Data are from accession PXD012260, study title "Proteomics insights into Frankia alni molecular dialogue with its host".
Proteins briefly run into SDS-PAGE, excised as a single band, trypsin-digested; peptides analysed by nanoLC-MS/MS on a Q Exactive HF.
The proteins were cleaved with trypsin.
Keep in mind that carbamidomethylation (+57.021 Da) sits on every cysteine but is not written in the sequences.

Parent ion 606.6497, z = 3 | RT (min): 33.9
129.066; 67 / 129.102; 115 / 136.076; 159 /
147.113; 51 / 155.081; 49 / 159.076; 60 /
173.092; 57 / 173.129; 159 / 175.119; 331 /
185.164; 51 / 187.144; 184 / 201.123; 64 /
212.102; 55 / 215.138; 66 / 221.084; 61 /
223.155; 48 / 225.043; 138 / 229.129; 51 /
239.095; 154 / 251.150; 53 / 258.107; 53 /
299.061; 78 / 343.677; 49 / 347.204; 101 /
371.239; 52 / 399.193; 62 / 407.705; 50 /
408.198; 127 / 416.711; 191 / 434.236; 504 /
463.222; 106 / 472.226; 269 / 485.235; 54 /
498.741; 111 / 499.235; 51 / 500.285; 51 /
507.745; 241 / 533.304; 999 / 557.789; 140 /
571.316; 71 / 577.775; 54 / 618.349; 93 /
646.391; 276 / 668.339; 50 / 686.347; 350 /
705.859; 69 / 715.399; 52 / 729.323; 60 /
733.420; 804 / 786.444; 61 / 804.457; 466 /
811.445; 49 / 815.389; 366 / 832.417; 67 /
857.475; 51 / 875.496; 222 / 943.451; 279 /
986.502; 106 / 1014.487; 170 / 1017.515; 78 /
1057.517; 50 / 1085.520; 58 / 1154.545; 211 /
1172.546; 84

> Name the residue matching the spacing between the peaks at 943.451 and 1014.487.
They sit 71.036 apart, and that matches alanine (A) (residue mass 71.037).

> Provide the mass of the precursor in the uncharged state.
The m/z less the proton mass (1.00728), all multiplied by 3, is 1816.927 Da.

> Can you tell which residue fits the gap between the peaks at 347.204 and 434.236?
The gap is 87.032, which matches serine (S), residue mass 87.032.

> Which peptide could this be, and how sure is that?
  TLREADEQAASIVSTAR - 99%

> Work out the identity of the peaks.
| m/z | ion |
|---|---|
| 155.081 | int(TA-H2O) |
| 159.076 | int(AS) |
| 173.092 | int(TA) |
| 173.129 | int(SI-CO) |
| 175.119 | y1 |
| 187.144 | a2 |
| 201.123 | int(SI) |
| 215.138 | b2 |
| 229.129 | y2-NH3 |
| 258.107 | int(EQ) |
| 343.677 | b6++ |
| 347.204 | y3 |
| 371.239 | b3 |
| 399.193 | b7-H2O++ |
| 408.198 | b7++ |
| 434.236 | y4 |
| 463.222 | b8-H2O++ |
| 472.226 | b8++ |
| 498.741 | b9-H2O++ |
| 499.235 | b9-NH3++ |
| 500.285 | b4 |
| 507.745 | b9++ |
| 533.304 | y5 |
| 571.316 | b5 |
| 577.775 | b11-H2O++ |
| 646.391 | y6 |
| 668.339 | b6-H2O |
| 686.347 | b6 |
| 733.420 | y7 |
| 786.444 | y8-H2O |
| 804.457 | y8 |
| 815.389 | b7 |
| 857.475 | y9-H2O |
| 875.496 | y9 |
| 943.451 | b8 |
| 1014.487 | b9 |
| 1085.520 | b10 |
| 1154.545 | b11-H2O |
| 1172.546 | b11 |

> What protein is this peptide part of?
Cellulose-binding protein (FRAAL5914, Q0RDD0), residues 128 to 144.

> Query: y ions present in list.
y1, y3, y4, y5, y6, y7, y8 and y9.